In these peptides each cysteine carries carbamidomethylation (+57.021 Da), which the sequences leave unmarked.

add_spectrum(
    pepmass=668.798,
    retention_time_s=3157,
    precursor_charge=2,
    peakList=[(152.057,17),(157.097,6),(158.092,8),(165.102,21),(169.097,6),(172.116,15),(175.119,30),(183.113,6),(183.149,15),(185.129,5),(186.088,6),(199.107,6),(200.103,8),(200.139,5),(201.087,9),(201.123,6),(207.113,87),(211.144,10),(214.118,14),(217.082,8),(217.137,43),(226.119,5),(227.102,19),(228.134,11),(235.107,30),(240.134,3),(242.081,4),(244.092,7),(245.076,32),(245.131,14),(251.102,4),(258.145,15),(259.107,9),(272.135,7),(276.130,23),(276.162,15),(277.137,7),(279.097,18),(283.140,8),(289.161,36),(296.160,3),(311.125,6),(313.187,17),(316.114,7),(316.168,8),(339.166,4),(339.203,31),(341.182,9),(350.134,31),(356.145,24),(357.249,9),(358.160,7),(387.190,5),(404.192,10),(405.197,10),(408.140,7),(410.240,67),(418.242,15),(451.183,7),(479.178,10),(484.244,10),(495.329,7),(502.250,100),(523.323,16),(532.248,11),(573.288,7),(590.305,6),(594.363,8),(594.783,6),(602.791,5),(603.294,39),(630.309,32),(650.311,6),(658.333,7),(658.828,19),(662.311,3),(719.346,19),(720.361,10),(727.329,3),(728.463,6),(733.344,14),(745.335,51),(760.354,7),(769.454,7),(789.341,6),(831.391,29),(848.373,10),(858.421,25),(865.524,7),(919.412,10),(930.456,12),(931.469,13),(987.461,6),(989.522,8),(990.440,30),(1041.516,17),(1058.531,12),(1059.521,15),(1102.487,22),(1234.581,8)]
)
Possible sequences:
1. AYDQ(deam)IDGAPEEK (confidence 99%)
PTMs: deamidation on Q4
Molecular formula: C57H85N13O24
Calculated mass: 1335.5830 Da
Protein match: Elongation factor Tu (tuf1, Q5LMR5)
Neutral mass: 1335.581 Da
Annotation: y3 = 405.197, y4 = 502.250, y5 = 573.288, y6 = 630.309, y7 = 745.335, y8 = 858.421, y9 = 987.461, y10 = 1102.487, b2 = 235.107, b3 = 350.134, b4 = 479.178, y2-18 = 258.145, y3-18 = 387.190, y4-18 = 484.244, y7-18 = 727.329, a2 = 207.113, a4 = 451.183, int GAP = 226.119, int DGA = 244.092, int PEE = 356.145, int DQ(deam)I = 358.160, int YDQ(deam) = 408.140

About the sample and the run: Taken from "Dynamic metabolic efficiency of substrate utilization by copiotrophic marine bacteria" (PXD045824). Organisms in this study: Alteromonas macleodii and Ruegeria pomeroyi DSS-3. The sample: strain: DSS-3; material: cells; medium: glucose + acetate. For digestion, trypsin was used. Source instrument: Orbitrap Fusion.